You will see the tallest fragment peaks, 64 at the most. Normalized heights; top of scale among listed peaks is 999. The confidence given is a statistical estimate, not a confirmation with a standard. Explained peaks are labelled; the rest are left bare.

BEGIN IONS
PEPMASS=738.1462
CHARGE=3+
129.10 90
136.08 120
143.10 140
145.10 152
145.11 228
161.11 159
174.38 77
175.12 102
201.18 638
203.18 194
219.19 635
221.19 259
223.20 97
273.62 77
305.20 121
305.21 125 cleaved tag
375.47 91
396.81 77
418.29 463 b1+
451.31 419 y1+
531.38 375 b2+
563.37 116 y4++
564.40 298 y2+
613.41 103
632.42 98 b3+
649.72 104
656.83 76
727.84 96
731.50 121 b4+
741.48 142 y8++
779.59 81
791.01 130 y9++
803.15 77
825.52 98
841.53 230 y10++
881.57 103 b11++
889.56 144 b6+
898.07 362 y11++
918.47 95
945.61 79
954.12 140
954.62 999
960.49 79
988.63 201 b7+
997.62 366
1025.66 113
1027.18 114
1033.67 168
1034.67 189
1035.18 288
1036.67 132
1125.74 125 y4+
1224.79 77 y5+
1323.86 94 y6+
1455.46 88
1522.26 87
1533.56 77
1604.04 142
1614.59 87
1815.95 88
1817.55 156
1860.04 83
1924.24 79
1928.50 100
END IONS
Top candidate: [iTRAQ8plex]-LITVSAVVEK[iTRAQ8plex]LK[iTRAQ8plex]
P(correct): 99%
PTMs: an iTRAQ 8-plex tag on the N-terminus, an iTRAQ 8-plex tag on K10 and an iTRAQ 8-plex tag on K12 | Molecular formula: C81[13C]21H182N23[15N]3O26 | Monoisotopic mass: 2211.4334 Da | Precursor mass error: -7.5 ppm | Matched intensity: 32% | Backbone bonds with an ion: 9 of 11 | Observed mass: 2211.417 Da | Order not fixed by the main ion series: S5-A6, E9-K10

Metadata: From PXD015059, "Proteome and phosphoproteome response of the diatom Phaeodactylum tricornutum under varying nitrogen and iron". The origin of the sample is Phaeodactylum tricornutum. Acquired on LTQ Orbitrap Velos.